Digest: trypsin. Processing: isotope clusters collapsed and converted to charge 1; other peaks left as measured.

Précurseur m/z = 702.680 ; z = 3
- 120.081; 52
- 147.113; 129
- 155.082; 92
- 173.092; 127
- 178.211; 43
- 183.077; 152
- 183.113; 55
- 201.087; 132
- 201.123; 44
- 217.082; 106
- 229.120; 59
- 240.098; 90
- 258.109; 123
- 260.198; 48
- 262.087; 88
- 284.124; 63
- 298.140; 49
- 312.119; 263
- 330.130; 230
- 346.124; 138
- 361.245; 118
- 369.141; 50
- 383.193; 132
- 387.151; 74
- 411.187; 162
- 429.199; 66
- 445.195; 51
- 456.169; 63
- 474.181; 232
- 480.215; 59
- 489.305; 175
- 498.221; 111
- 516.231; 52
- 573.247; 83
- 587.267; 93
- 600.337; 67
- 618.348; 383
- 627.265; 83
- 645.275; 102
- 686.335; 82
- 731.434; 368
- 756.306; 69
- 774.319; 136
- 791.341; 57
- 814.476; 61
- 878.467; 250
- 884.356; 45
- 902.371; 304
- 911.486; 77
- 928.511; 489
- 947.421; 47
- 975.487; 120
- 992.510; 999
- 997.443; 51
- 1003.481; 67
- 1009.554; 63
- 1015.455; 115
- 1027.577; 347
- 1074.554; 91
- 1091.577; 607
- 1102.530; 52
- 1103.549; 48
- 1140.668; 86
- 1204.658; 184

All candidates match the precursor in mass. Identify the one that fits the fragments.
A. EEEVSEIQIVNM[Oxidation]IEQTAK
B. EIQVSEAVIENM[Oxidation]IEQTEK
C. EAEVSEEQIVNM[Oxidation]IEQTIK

The answer is C, EAEVSEEQIVNM[Oxidation]IEQTIK. How many b and y ions does each candidate match? 1 for A, 2 for B and 18 for C.

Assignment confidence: 99%
Peak labels: 147.11 y1+, 173.09 a2+, 183.08 b2-H2O+, 201.09 b2+, 201.12 internal EV-CO, 217.08 internal SE, 229.12 internal EV, 240.10 internal EQ-H2O, 258.11 internal EQ, 260.20 y2+, 262.09 internal NM[Oxidation], 312.12 b3-H2O+, 330.13 b3+, 346.12 internal SEE, 361.25 y3+, 369.14 internal EEQ-H2O, 387.15 internal EEQ, 411.19 b4-H2O+, 429.20 b4+, 445.20 internal EVSE, 474.18 internal SEEQ, 489.31 y4+, 498.22 b5-H2O+, 516.23 b5+, 600.34 y5-H2O+, 618.35 y5+, 627.27 b6-H2O+, 645.28 b6+, 731.43 y6+, 756.31 b7-H2O+, 774.32 b7+, 878.47 y7+, 902.37 b8+, 928.51 y8-CH4SO+, 975.49 y8-NH3+, 992.51 y8+, 997.44 b9-H2O+, 1015.46 b9+, 1027.58 y9-CH4SO+, 1074.55 y9-NH3+, 1091.58 y9+, 1140.67 y10-CH4SO+, 1204.66 y10+